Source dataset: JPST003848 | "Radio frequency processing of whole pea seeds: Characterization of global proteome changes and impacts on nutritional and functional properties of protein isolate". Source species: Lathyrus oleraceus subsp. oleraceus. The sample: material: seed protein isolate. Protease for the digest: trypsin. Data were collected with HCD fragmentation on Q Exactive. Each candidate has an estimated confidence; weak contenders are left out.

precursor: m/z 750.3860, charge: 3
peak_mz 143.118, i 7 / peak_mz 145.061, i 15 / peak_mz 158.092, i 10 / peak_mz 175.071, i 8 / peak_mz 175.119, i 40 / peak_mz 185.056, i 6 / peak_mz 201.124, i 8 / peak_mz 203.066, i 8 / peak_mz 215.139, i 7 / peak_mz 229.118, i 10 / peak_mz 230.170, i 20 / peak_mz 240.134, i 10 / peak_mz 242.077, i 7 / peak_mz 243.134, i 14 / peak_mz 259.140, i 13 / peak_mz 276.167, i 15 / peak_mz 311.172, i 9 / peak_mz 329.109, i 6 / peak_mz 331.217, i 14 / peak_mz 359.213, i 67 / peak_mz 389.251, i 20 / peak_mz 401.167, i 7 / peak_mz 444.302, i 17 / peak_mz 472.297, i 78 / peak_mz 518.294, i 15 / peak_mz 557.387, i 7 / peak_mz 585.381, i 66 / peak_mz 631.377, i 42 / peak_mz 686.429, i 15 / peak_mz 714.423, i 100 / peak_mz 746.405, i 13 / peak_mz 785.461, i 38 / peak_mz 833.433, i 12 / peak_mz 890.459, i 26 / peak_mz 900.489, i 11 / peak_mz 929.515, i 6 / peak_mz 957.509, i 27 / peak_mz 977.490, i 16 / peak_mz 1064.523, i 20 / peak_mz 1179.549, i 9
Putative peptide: (tmt)-EILEAN(deam)GLDSSGSDLEITR, probability 99%
Monoisotopic mass: 2248.1273 Da
Error: +3.9 ppm
Matched intensity: 95%
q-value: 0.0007
From protein: Poly [ADP-ribose] polymerase (KIW84_074439, A0A9D4VTX5)
Residues: 80-98
Taxon: Pisum sativum
Precursor neutral mass: 2248.136 Da
Stretches of unproven order: none
Interpreted peaks:
- internal SG, 145.061
- y1-NH3, 158.092
- internal SS, 175.071
- y1, 175.119
- internal DS-H2O, 185.056
- internal LD-CO, 201.124
- internal DS, 203.066
- internal IT, 215.139
- internal LD, 229.118
- intact tag, 230.170
- internal LE, 243.134
- y2-NH3, 259.140
- y2, 276.167
- a1, 331.217
- b1, 359.213
- y3, 389.251
- internal N(deam)GLD, 401.167
- a2, 444.302
- b2, 472.297
- y4, 518.294
- a3, 557.387
- b3, 585.381
- y5, 631.377
- a4, 686.429
- b4, 714.423
- y6, 746.405
- b5, 785.461
- y7, 833.433
- y8, 890.459
- b6, 900.489
- a7, 929.515
- b7, 957.509
- y9, 977.490
- y10, 1064.523
- y11, 1179.549